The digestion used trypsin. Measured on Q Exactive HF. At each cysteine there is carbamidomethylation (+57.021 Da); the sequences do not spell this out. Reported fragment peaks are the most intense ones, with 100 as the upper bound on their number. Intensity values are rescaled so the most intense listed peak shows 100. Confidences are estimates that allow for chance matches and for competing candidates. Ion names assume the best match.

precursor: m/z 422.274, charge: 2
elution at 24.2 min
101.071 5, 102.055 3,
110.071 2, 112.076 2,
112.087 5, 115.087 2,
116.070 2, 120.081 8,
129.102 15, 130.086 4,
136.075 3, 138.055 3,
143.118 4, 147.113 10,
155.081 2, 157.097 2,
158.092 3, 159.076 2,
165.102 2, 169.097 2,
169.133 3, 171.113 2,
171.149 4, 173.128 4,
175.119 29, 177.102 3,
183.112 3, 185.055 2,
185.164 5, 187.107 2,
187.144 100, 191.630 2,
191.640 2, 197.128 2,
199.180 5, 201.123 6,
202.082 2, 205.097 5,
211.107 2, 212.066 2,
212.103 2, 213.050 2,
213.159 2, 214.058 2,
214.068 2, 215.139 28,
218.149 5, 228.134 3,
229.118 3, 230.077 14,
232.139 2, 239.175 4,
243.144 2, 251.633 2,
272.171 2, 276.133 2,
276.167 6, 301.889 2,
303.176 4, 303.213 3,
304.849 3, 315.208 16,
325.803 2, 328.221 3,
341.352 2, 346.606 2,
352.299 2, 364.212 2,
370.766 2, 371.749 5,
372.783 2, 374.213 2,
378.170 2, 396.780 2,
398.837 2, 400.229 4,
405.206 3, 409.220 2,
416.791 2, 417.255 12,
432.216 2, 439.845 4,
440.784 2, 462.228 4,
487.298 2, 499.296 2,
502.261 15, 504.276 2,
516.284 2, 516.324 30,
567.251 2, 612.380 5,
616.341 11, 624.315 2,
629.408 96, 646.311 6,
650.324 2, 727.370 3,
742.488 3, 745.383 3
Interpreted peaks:
y1	175.119
y2	303.213
y3	417.255
y4	516.324
y5	629.408
y5^2	315.208
y6	742.488
y6^2	371.749
b2	215.139
b3	328.221
y1-17	158.092
y3-17	400.229
y4-17	499.296
y5-17	612.380
b2-18	197.128
a2	187.144
internal IV-28	185.164
internal IV	213.159
internal NK	243.144
R-17 immonium	112.087
Call: TIIVNKR
Certainty: firm, 99%
Elemental formula: C37H70N12O10 | Calculated mass: 842.5338 Da | Explained intensity: 57% | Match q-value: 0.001 | Neutral mass: 842.533 Da | Residues whose order the peaks leave open: none